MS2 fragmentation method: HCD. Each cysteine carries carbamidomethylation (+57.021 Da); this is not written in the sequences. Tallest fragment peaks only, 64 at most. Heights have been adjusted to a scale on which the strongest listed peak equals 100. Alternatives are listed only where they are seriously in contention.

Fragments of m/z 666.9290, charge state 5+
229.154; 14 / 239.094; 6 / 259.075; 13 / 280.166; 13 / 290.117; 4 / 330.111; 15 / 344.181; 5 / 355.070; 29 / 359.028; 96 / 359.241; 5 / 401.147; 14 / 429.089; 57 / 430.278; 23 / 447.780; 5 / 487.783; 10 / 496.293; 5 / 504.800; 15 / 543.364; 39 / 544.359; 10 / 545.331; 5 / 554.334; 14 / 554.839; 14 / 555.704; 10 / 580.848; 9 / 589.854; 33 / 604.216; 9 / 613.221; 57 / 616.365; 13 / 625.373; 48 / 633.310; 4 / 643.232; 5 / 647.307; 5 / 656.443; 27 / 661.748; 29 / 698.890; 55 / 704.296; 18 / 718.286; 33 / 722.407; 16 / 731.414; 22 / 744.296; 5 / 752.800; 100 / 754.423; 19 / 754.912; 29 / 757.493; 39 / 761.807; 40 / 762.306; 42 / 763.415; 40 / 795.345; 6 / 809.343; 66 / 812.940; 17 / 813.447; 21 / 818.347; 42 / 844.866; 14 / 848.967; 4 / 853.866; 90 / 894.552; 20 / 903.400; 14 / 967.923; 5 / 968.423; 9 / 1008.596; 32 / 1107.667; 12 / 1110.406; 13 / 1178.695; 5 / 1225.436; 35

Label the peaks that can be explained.
290.117 internal-M[Oxidation]AA, 359.241 y3, 430.278 y4, 447.780 y8 2+, 496.293 y9-NH3 2+, 504.800 y9 2+, 543.364 y5, 545.331 y10-H2O 2+, 554.334 y10 2+, 554.839 y10 2+ isotope, 555.704 b10 2+, 580.848 y11-H2O 2+, 589.854 y11 2+, 604.216 b11-H2O 2+, 613.221 b11 2+, 616.365 y12-H2O 2+, 625.373 y12 2+, 643.232 b6, 656.443 y6, 661.748 b12 2+, 698.890 y13 2+, 718.286 b13 2+, 731.414 y14-CH4SO 2+, 752.800 b14-H2O 2+, 757.493 y7, 761.807 b14 2+, 762.306 b14 2+ isotope, 763.415 y14 2+, 809.343 b15-H2O 2+, 812.940 y15 2+, 813.447 y15 2+ isotope, 818.347 b15 2+, 844.866 b16-H2O 2+, 853.866 b16 2+, 894.552 y8, 903.400 b17 2+, 967.923 b18 2+, 968.423 b18 2+ isotope, 1008.596 y9, 1107.667 y10, 1110.406 b10, 1178.695 y11, 1225.436 b11

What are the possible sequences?
DDSTSHSDHQDPISLAVEM[Oxidation]AAVNHTILALAR
Estimated probability: 99%

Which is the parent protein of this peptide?
Homeobox-containing protein 1 (HMBOX1, Q6NT76), residues 376 to 406.

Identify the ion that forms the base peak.
The identity of the m/z 752.800 peak is b14-H2O 2+: the first 14 residues (DDSTSHSDHQDPIS), charge 2+ after loss of water.